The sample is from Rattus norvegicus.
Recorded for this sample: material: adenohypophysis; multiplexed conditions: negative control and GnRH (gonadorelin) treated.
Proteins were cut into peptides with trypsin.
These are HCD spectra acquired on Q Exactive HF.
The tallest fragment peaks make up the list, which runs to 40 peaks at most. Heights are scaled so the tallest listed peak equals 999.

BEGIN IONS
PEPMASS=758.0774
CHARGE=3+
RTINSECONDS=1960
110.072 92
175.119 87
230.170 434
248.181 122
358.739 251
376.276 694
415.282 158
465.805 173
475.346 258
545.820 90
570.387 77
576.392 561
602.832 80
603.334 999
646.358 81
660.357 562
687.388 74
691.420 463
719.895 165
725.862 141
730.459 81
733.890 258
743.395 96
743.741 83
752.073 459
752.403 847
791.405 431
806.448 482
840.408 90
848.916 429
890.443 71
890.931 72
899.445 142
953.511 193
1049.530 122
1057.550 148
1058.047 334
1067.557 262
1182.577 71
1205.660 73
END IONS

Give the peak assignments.
376.276 is y1, 475.346 is y2, 576.392 is y3, 691.420 is y4, 806.448 is y5, 953.511 is y6, 1067.557 is y7, 1182.577 is y8, 358.739 is b2^2, 415.282 is b3^2, 465.805 is b4^2, 545.820 is b5^2, 1205.660 is b6, 603.334 is b6^2, 660.357 is b7^2, 733.890 is b8^2, 791.405 is b9^2, 848.916 is b10^2, 899.445 is b11^2, 840.408 is b10-NH3^2, 890.443 is b11-H2O^2, 890.931 is b11-NH3^2, 752.073 is parent-H2O^3, 752.403 is parent-NH3^3, 230.170 is tag ion

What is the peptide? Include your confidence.
[TMT6plex]-K[TMT6plex]EITC[Carbamidomethyl]DNFDDTVK[TMT6plex]
ID confidence: 99%

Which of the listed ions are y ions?
y1, y2, y3, y4, y5, y6, y7 and y8.

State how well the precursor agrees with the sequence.
Error in ppm: +3.4 (calculated m/z 758.0748).

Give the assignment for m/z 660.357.
m/z 660.357 = b7^2; the first 7 residues (KEITCDN), charge 2+.